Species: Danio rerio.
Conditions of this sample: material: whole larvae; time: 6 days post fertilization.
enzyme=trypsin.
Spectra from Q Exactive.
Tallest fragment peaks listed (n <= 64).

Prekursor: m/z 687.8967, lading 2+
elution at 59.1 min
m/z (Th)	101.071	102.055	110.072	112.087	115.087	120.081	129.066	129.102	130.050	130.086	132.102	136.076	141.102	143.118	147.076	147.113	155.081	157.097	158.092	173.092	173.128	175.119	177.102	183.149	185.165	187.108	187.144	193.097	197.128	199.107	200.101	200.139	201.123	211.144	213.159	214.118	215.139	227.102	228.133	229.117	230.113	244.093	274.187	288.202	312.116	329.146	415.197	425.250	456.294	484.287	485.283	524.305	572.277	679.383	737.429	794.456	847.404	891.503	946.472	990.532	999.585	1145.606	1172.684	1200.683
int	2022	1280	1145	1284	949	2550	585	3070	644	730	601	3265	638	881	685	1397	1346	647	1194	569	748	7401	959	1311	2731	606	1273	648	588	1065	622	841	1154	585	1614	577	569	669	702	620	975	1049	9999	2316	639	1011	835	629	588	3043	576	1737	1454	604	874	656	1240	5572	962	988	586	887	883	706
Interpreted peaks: {"y1 +R": 175.119, "y2 +L": 288.202, "y7": 737.429, "y8 +G": 794.456, "y9 +P": 891.503, "y10(2+) +R": 524.305, "b2 +VL": 213.159, "b4 +DR": 484.287, "b10": 990.532, "y1-NH3": 158.092, "y4-NH3": 425.250, "y11-NH3": 1145.606, "a2": 185.165, "a4": 456.294, "p-NH3(2+)": 679.383, "R-NH3 immonium": 112.087}
Top hit: VLDRPGPPTGPLR
How sure: 0.99
Could also be: none close
Modifications: none | Molecular formula: C61H103N19O17 | Mass error: +0.7 ppm | Matched intensity: 36% | Backbone bonds with an ion: 8 of 12 | Source protein: Titin isoform X1 (ttn.1, A0AC58GHJ4) | Residues: 19141-19153 | Taxon: Danio rerio | Neutral mass: 1373.779 Da | Order not shown by the fragments: V1-L2, P7-G10